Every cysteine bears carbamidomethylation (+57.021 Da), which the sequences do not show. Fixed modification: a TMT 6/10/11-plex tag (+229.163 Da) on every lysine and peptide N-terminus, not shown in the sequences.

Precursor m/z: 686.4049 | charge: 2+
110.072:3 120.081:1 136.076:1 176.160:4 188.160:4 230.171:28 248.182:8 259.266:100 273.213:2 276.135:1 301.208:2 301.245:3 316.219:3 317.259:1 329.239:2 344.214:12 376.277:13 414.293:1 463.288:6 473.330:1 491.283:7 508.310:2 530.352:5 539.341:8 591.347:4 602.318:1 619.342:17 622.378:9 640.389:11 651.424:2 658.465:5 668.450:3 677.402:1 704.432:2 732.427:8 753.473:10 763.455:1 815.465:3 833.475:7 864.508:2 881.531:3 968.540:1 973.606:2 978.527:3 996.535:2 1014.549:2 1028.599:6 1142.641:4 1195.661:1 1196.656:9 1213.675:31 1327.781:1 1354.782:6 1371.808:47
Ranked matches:
* NFQLTYK [0.99]
Modifications: only the fixed ones
Elemental formula: C59[13C]8H104N12[15N]2O16
Calculated monoisotopic mass: 1370.7964 Da
Source protein: Sigma-w pathway protein YsdB (ysdB, P94520)
Residues: 53-59
Taxon: Bacillus subtilis
Observed mass: 1370.795 Da
Order not fixed by the main ion series: none
Fragment annotation: 120.08 immonium F, 136.08 immonium Y, 230.17 cleaved tag, 316.22 a1+, 344.21 b1+, 376.28 y1+, 463.29 a2+, 491.28 b2+, 539.34 y2+, 591.35 a3+, 602.32 b3-NH3+, 619.34 b3+, 622.38 y3-H2O+, 640.39 y3+, 677.40 p-H2O++, 704.43 a4+, 732.43 b4+, 753.47 y4+, 815.47 b5-H2O+, 833.48 b5+, 864.51 y5-NH3+, 881.53 y5+, 968.54 a6+, 978.53 b6-H2O+, 996.54 b6+, 1028.60 y6+, 1371.81 p+

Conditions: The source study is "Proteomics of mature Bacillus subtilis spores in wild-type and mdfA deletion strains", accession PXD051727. Sample from Bacillus subtilis PY79. Recorded for this sample: strain: PY79; material: mature spores; extract: high pH reversed-phase peptide fraction; fraction: 7. Digested with trypsin. Instrument | Orbitrap Fusion.